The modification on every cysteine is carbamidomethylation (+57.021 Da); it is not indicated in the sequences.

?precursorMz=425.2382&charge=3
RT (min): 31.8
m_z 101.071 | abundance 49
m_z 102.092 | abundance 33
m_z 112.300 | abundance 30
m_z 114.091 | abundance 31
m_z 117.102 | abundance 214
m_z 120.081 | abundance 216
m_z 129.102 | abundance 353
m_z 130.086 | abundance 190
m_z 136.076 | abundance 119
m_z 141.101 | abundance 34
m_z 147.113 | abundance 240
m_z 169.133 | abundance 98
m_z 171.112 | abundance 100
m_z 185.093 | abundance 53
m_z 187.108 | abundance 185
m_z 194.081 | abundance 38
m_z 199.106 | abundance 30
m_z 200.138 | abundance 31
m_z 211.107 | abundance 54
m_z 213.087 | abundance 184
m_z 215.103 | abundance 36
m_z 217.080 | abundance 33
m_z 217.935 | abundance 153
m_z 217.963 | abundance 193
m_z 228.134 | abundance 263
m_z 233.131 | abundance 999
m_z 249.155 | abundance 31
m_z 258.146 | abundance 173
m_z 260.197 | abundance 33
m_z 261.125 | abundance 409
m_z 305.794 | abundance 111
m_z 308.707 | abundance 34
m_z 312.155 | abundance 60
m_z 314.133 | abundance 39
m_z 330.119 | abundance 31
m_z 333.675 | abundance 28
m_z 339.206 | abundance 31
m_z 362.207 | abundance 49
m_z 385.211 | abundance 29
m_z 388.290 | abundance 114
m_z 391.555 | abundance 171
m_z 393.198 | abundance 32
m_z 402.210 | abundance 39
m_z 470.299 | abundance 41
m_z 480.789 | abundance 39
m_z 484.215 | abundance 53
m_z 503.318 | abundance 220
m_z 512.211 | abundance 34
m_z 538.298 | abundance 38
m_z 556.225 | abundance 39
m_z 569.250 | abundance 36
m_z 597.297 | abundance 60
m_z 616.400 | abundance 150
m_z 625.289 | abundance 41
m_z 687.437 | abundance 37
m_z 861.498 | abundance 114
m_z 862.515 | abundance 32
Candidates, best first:
- TPDVSSALDKLK [99%]
PTMs: none | Molecular formula: C55H96N14O20 | Error: +0.2 ppm | Intensity explained: 32% | Bond coverage: 10 of 11 | Protein: Apolipoprotein C-I (APOC1, P02654) | Residues: 27-38 | Taxon: Homo sapiens | Measured neutral mass: 1272.693 Da | Cleavage: one end was not made by the enzyme
Annotated peaks:
m_z 101.071 | abundance 49 | assignment ?
m_z 102.092 | abundance 33 | assignment ?
m_z 112.300 | abundance 30 | assignment ?
m_z 114.091 | abundance 31 | assignment ?
m_z 117.102 | abundance 214 | assignment ?
m_z 120.081 | abundance 216 | assignment ?
m_z 129.102 | abundance 353 | assignment y1-H2O
m_z 130.086 | abundance 190 | assignment y1-NH3
m_z 136.076 | abundance 119 | assignment ?
m_z 141.101 | abundance 34 | assignment ?
m_z 147.113 | abundance 240 | assignment y1
m_z 169.133 | abundance 98 | assignment ?
m_z 171.112 | abundance 100 | assignment a2
m_z 185.093 | abundance 53 | assignment ?
m_z 187.108 | abundance 185 | assignment ?
m_z 194.081 | abundance 38 | assignment ?
m_z 199.106 | abundance 30 | assignment b2
m_z 200.138 | abundance 31 | assignment ?
m_z 211.107 | abundance 54 | assignment ?
m_z 213.087 | abundance 184 | assignment ?
m_z 215.103 | abundance 36 | assignment ?
m_z 217.080 | abundance 33 | assignment ?
m_z 217.935 | abundance 153 | assignment ?
m_z 217.963 | abundance 193 | assignment ?
m_z 228.134 | abundance 263 | assignment ?
m_z 233.131 | abundance 999 | assignment ?
m_z 249.155 | abundance 31 | assignment ?
m_z 258.146 | abundance 173 | assignment ?
m_z 260.197 | abundance 33 | assignment y2
m_z 261.125 | abundance 409 | assignment ?
m_z 305.794 | abundance 111 | assignment ?
m_z 308.707 | abundance 34 | assignment y5++
m_z 312.155 | abundance 60 | assignment internal-PDV
m_z 314.133 | abundance 39 | assignment b3
m_z 330.119 | abundance 31 | assignment ?
m_z 333.675 | abundance 28 | assignment ?
m_z 339.206 | abundance 31 | assignment ?
m_z 362.207 | abundance 49 | assignment ?
m_z 385.211 | abundance 29 | assignment ?
m_z 388.290 | abundance 114 | assignment y3
m_z 391.555 | abundance 171 | assignment y11+++
m_z 393.198 | abundance 32 | assignment ?
m_z 402.210 | abundance 39 | assignment ?
m_z 470.299 | abundance 41 | assignment ?
m_z 480.789 | abundance 39 | assignment y9++
m_z 484.215 | abundance 53 | assignment ?
m_z 503.318 | abundance 220 | assignment y4
m_z 512.211 | abundance 34 | assignment ?
m_z 538.298 | abundance 38 | assignment y10++
m_z 556.225 | abundance 39 | assignment ?
m_z 569.250 | abundance 36 | assignment b6-H2O
m_z 597.297 | abundance 60 | assignment ?
m_z 616.400 | abundance 150 | assignment y5
m_z 625.289 | abundance 41 | assignment ?
m_z 687.437 | abundance 37 | assignment y6
m_z 861.498 | abundance 114 | assignment y8
m_z 862.515 | abundance 32 | assignment ?

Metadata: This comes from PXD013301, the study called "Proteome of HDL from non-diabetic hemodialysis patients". The sample was sourced from Homo sapiens. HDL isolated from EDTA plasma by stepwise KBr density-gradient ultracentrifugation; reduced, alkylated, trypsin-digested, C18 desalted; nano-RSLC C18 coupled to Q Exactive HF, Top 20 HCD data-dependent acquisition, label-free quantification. Conditions of this sample: material: HDL from plasma; clinical group: healthy control (potential kidney donor). Proteolysis: trypsin.